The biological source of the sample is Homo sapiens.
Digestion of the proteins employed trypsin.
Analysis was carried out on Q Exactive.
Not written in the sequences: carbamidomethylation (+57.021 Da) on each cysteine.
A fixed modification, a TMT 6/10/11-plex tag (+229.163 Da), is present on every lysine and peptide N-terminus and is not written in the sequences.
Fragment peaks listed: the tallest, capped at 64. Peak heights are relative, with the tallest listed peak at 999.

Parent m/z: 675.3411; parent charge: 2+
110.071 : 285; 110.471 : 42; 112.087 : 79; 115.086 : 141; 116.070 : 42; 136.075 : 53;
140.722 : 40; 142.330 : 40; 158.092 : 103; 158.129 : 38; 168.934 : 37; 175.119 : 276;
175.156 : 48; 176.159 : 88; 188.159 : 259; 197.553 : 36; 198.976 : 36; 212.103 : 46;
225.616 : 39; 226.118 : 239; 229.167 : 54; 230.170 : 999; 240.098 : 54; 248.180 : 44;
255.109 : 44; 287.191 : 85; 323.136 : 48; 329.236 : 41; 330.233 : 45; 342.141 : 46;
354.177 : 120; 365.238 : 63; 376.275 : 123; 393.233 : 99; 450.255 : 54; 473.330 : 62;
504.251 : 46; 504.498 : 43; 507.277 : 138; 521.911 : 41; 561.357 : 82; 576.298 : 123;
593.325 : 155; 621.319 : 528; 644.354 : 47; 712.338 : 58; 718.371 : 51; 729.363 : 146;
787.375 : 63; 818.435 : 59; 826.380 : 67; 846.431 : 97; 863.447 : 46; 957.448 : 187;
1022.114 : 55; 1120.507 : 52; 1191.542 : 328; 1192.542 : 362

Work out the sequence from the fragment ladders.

The precursor, m/z 675.3411 with charge state 2+, has neutral mass 1348.668 Da.

y-ion ladder, read starting at the C-terminus, from H2O plus a proton (19.018):
y1 175.119: +156.101 = R
y(n) 504.251: +329.132 = an unresolved gap
y(n) 729.363: +225.112 = a gap, perhaps P + Q
y(n) 957.448: +228.085 = a gap, perhaps M + P, or N + N
Beyond the last y ion, up to the whole peptide (MH+): 392.23 = Y with the terminal +229.16

b ions, from the N-terminus, starting at a proton (1.007):
b1 393.233: +392.226 = Y with the terminal +229.16
b2 450.255: +57.022 = G
b3 507.277: +57.022 = G
b4 621.319: +114.042 = N
b5 718.371: +97.052 = P
b6 846.431: +128.060 = Q

Result: YGGNPQ(329.132 Da)R, incomplete where a mass is shown.

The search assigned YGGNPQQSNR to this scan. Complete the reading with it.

The gap of 329.132 is QSN, calculated 329.134.
Calculated mass 1348.669 Da; observed 1348.668 Da.

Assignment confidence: secure
Ions assigned: 112.087: immonium R-NH3, 136.075: immonium Y, 158.092: y1-NH3+, 175.119: y1+, 230.170: cleaved tag, 354.177: int. PQQ, 365.238: a1+, 393.233: b1+, 450.255: b2+, 504.251: y4+, 507.277: b3+, 593.325: a4+, 621.319: b4+, 712.338: y6-NH3+, 718.371: b5+, 729.363: y6+, 818.435: a6+, 826.380: y7-NH3+, 846.431: b6+, 957.448: y9+